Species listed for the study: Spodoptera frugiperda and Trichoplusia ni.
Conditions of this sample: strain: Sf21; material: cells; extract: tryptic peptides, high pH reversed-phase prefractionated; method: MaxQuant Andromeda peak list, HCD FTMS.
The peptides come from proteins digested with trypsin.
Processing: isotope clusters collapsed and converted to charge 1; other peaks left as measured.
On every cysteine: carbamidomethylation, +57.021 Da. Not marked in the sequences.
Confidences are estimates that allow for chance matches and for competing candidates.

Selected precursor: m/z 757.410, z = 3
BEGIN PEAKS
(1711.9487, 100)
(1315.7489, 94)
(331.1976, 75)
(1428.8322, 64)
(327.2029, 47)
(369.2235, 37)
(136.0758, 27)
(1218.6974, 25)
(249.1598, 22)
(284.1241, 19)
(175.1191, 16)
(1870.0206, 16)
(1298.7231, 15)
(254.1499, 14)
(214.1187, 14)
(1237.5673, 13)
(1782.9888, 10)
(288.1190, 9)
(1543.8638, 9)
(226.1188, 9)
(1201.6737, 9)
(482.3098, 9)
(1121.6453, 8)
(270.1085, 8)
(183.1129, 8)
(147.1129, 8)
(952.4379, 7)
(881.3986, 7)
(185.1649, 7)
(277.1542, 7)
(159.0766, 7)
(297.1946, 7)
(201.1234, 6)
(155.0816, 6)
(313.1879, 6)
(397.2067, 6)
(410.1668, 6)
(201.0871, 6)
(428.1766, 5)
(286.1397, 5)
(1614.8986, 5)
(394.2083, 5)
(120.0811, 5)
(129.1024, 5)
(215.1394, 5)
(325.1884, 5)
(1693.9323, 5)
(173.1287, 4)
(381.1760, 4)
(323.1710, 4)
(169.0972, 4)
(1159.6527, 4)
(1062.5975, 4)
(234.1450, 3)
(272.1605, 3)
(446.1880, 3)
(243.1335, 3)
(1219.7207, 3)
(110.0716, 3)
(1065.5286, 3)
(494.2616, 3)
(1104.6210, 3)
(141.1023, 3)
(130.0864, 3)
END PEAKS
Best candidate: LSAESAPADLPPPGEISRPPLR
Conf.: almost certain
Next best: none found
Mods: none; Chemical formula: C100H164N28O32; Theoretical neutral mass: 2269.2066 Da; Matched intensity: 59%; Backbone bonds with an ion: 13 of 21; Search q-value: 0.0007; Observed mass: 2269.208 Da
Ions assigned: {"internal AP-CO": 141.1023, "internal PG": 155.0816, "internal SA": 159.0766, "internal AP": 169.0972, "a2": 173.1287, "y1": 175.1191, "b2-H2O": 183.1129, "internal AE": 201.0871, "b2": 201.1234, "internal EI-CO": 215.1394, "internal EI": 243.1335, "b3-H2O": 254.1499, "internal SAE-H2O": 270.1085, "b3": 272.1605, "internal PAD": 284.1241, "internal SAE": 288.1190, "internal PPGE": 381.1760, "internal PADL": 397.2067, "y4": 482.3098, "internal PADLP": 494.2616, "y10-NH3": 1104.6210, "y10": 1121.6453, "y11-NH3": 1201.6737, "y11": 1218.6974, "y12-NH3": 1298.7231, "y12": 1315.7489, "y13": 1428.8322, "y14": 1543.8638, "y15": 1614.8986, "y16-H2O": 1693.9323, "y16": 1711.9487, "y17": 1782.9888, "y18": 1870.0206}